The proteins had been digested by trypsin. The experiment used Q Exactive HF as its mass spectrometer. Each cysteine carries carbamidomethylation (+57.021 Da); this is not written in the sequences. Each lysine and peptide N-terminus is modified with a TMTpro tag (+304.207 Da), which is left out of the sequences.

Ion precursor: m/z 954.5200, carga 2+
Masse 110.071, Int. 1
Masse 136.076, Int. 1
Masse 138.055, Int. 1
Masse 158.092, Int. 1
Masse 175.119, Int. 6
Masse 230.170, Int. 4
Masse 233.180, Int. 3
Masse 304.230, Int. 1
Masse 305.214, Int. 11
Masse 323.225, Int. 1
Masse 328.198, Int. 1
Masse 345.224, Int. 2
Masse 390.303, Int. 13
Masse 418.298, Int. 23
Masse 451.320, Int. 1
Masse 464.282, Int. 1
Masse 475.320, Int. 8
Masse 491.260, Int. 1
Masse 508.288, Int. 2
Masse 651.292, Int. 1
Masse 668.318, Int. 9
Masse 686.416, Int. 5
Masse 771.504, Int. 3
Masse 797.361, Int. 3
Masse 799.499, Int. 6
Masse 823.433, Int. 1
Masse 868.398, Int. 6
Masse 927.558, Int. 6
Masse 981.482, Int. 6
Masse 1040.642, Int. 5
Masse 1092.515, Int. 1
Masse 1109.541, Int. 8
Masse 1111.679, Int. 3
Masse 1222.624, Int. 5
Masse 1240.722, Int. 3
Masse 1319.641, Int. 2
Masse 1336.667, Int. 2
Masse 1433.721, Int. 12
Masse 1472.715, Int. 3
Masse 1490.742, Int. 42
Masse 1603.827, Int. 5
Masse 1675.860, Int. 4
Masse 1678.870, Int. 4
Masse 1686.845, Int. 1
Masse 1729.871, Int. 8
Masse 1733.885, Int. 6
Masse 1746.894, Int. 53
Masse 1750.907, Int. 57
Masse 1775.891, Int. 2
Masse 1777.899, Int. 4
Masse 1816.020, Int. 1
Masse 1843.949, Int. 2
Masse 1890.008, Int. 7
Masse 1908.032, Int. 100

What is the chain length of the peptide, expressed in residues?
Its length is 14 residues.

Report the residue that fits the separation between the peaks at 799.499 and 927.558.
Measured gap 128.059 versus residue mass 128.059: a match to glutamine (Q).

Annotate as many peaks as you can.
136.08 [imm(Y)], 158.09 [y1-17], 175.12 [y1], 305.21 [whole tag], 328.20 [y3-17], 345.22 [y3], 390.30 [a1], 418.30 [b1], 475.32 [b2], 491.26 [y4-17], 508.29 [y4], 651.29 [y5-17], 668.32 [y5], 686.42 [b4], 771.50 [a5], 797.36 [y6], 799.50 [b5], 868.40 [y7], 927.56 [b6], 981.48 [y8], 1040.64 [b7], 1092.52 [y9-17], 1109.54 [y9], 1111.68 [b8], 1222.62 [y10], 1240.72 [b9], 1319.64 [y11-17], 1336.67 [y11], 1433.72 [y12], 1490.74 [y13], 1908.03 [parent]

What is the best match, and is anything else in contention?
  IGPNIQLAECYGLR, almost certain

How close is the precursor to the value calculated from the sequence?
The m/z should be 954.5203 in theory, so the error is -0.3 ppm.

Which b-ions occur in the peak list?
b1, b2, b4, b5, b6, b7, b8 and b9.